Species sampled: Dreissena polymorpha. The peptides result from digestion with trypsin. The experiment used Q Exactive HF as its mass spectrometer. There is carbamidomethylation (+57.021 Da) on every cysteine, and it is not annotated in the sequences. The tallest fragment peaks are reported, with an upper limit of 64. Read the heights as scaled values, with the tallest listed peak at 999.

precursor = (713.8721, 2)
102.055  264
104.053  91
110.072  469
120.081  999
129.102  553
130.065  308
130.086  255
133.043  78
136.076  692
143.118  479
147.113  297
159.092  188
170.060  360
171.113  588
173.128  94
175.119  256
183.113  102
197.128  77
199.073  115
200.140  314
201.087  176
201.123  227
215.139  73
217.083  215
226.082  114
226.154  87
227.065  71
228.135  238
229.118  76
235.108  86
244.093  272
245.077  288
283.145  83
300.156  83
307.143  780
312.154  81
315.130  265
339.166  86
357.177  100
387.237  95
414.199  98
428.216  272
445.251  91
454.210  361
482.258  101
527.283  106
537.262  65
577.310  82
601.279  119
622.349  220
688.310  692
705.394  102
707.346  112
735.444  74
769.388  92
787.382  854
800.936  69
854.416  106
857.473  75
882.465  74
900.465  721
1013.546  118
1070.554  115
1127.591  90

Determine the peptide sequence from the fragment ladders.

The neutral mass is 1425.730 Da for the 2+ precursor at m/z 713.8721.

Series: y; read from: C-terminus; start: water plus a proton (19.018):
y1 147.113: +128.095 = K
y2 307.143: +160.030 = C(+57.02)
y3 454.210: +147.067 = F
y4 601.279: +147.069 = F
y5 688.310: +87.031 = S
y6 787.382: +99.072 = V
y7 900.465: +113.083 = L/I
y8 1013.546: +113.081 = L/I
y9 1127.591: +114.045 = N
From the last y ion to the whole peptide (MH+): 299.15 = perhaps L/I + W (order unknown)

From the N-terminus, the b series, with one proton (1.007) as its origin:
b2 171.113: +170.106 = perhaps A + V, or G + L/I (order unknown)
b3 300.156: +129.043 = E
b4 414.199: +114.043 = N
b5 527.283: +113.084 = L/I

The steps fix [170.106]ENLLVSFFCK, where a mass stands for residues that they leave open. Mass does not tell L from I, so L stands for either.

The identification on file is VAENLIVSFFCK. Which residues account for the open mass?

- VA: calculated 170.106, observed 170.106
Its calculated mass is 1425.733 Da, and the precursor gives 1425.730.

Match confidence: 99%
Explained peaks: [(120.081, "immonium F"), (787.382, "y6"), (307.143, "y2"), (900.465, "y7"), (688.310, "y5"), (171.113, "b2"), (129.102, "y1-H2O"), (143.118, "a2"), (454.210, "y3"), (200.140, "int. NL-CO"), (147.113, "y1"), (244.093, "int. EN"), (428.216, "int. AENL"), (315.130, "int. AEN"), (102.055, "immonium E"), (130.086, "y1-NH3"), (228.135, "int. NL"), (201.087, "int. AE"), (601.279, "y4"), (1013.546, "y8"), (226.082, "int. EN-H2O"), (527.283, "b5"), (357.177, "int. ENL"), (414.199, "b4"), (1127.591, "y9"), (339.166, "int. ENL-H2O"), (235.108, "int. SF"), (300.156, "b3"), (133.043, "immonium C(cam)")]